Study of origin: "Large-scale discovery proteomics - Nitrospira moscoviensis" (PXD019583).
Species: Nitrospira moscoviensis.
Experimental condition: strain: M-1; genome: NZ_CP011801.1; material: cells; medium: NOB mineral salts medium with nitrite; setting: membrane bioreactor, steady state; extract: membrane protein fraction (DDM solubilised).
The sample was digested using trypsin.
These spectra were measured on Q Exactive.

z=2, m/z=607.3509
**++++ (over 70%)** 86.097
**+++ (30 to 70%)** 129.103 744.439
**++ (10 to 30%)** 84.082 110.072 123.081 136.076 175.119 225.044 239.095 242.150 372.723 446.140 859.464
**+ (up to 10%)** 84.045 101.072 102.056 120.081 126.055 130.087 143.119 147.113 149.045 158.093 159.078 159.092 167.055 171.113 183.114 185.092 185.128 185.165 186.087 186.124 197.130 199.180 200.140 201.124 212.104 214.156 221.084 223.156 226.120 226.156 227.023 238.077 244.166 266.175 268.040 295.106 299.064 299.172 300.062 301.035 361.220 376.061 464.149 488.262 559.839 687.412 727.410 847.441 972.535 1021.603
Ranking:
1. AGIIDPTK(cam)VSR 70%
Fragment ions:
175.12 y1
361.22 y3
744.44 y6
372.72 y6++
859.46 y7
242.15 b3
158.09 y1-NH3
727.41 y6-NH3
101.07 a2
214.16 a3
143.12 int(GI-CO)
171.11 int(GI)
86.10 immonium L/I